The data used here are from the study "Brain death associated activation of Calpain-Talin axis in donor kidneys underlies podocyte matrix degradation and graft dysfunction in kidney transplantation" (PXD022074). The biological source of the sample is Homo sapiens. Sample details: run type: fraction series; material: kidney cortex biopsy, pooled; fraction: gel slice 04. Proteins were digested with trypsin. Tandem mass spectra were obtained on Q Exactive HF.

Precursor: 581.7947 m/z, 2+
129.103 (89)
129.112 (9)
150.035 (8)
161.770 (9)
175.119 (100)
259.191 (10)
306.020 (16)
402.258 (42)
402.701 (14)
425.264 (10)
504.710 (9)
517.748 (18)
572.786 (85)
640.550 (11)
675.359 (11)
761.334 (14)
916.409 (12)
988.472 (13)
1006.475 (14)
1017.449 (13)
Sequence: KTEESADARR (secure)
Modifications: none | Chemical formula: C45H79N17O19 | Explained intensity: 61% | Cleavages seen: 5 of 9 | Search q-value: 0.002 | Measured neutral mass: 1161.575 Da | Residues the ladder does not order: T2-E3, S5-D7, A8-R9
Peak labels:
- y1, 175.119
- y3, 402.258
- y6, 675.359
- y7(2+), 402.701
- y9(2+), 517.748
- b7, 761.334
- b9, 988.472
- y8-NH3, 916.409
- precursor-H2O(2+), 572.786